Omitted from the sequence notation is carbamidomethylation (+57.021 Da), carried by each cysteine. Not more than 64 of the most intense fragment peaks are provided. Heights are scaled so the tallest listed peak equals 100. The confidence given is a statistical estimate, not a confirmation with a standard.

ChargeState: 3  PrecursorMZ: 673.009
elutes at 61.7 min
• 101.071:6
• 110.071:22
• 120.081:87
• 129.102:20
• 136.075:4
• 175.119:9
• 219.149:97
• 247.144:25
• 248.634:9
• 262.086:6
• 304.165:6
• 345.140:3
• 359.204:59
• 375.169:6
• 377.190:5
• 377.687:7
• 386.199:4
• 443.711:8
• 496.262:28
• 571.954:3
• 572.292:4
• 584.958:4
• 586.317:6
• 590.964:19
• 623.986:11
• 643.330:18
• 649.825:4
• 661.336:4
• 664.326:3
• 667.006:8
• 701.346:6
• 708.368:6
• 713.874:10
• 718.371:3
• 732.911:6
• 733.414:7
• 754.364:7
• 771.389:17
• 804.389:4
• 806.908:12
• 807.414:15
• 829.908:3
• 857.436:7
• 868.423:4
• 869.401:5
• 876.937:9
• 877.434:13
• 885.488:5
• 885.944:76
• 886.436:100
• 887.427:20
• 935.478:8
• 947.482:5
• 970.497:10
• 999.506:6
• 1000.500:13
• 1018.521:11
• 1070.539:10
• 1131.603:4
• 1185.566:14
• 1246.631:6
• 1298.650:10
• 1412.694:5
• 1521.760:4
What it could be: {"FVGTGEKLDAIDQFHPSR": 0.99}
Modified residues: none
Formula: C90H137N25O28
Calculated monoisotopic mass: 2016.0065 Da
Backbone bonds with an ion: 15 of 17
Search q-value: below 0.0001
Protein match: Signal recognition particle protein (ffh, A0A139KM24)
Order not fixed by the main ion series: G5-E6, P16-S17
Interpreted peaks: 101.071 = imm(Q) | 110.071 = imm(H) | 120.081 = imm(F) | 175.119 = y(1)+ | 219.149 = a(2)+ | 247.144 = b(2)+ | 248.634 = y(4)++ | 304.165 = b(3)+ | 345.140 = int GTGE | 359.204 = y(3)+ | 377.190 = y(6)-H2O++ | 377.687 = y(6)-NH3++ | 386.199 = y(6)++ | 443.711 = y(7)++ | 496.262 = y(4)+ | 571.954 = y(15)+++ | 572.292 = y(15)+++ iso1 | 590.964 = y(16)+++ | 623.986 = y(17)+++ | 643.330 = y(5)+ | 649.825 = y(11)++ | 667.006 = precursor-H2O+++ | 713.874 = y(12)++ | 754.364 = y(6)-NH3+ | 771.389 = y(6)+ | 806.908 = y(14)++ | 807.414 = y(14)++ iso1 | 829.908 = b(15)++ | 857.436 = y(15)++ | 876.937 = y(16)-H2O++ | 877.434 = y(16)-NH3++ | 885.944 = y(16)++ | 935.478 = y(17)++ | 947.482 = b(9)+ | 999.506 = y(8)+ | 1000.500 = b(10)-H2O+ | 1018.521 = b(10)+ | 1070.539 = y(9)+ | 1131.603 = b(11)+ | 1185.566 = y(10)+ | 1246.631 = b(12)+ | 1298.650 = y(11)+ | 1521.760 = b(14)+

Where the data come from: The peptides come from proteins digested with trypsin. MS/MS on Orbitrap Exploris 480, fragmentation by HCD.